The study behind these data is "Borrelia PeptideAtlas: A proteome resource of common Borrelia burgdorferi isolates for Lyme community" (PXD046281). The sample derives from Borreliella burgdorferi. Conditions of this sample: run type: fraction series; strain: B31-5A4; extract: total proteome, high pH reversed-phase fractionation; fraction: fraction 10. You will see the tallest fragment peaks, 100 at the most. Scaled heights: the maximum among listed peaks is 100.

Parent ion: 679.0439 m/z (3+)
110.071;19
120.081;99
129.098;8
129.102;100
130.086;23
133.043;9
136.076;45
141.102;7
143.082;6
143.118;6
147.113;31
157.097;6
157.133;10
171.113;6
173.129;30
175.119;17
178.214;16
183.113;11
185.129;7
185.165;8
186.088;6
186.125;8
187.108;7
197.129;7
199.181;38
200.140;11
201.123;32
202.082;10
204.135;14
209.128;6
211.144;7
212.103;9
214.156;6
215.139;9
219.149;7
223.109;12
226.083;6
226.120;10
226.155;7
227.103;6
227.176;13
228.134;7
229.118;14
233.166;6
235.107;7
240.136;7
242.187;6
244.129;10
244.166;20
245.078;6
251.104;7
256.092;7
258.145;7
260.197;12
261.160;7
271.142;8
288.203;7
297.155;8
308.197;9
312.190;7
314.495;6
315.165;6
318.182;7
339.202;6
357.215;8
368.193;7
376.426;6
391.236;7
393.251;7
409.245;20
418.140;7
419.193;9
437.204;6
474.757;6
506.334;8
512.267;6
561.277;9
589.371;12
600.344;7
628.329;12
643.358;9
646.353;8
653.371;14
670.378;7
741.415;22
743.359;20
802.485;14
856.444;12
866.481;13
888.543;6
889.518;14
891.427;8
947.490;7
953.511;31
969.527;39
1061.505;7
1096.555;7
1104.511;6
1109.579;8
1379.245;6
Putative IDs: {"IIDKEAAIDISNVM(+15.99)IFVK": "99%"}
Modified residues: oxidation on M14; Molecular formula: C92H155N21O28S; Backbone bonds with an ion: 10 of 17; Order not fixed by the main ion series: D3-A6, I8-D9, N12-V13, F16-V17
Fragment ions:
mz,ion
120.081,Imm-F
129.102,y1-H2O
130.086,y1-NH3
147.113,y1
197.129,y3^2
199.181,a2
227.176,b2
297.155,int ISN-H2O
315.165,int ISN
357.215,int IDK
393.251,y3
506.334,y4
589.371,y5-CH4SO
653.371,y5
670.378,b6
741.415,b7
802.485,y7-CH4SO
866.481,y7
889.518,y8-CH4SO
953.511,y8
969.527,b9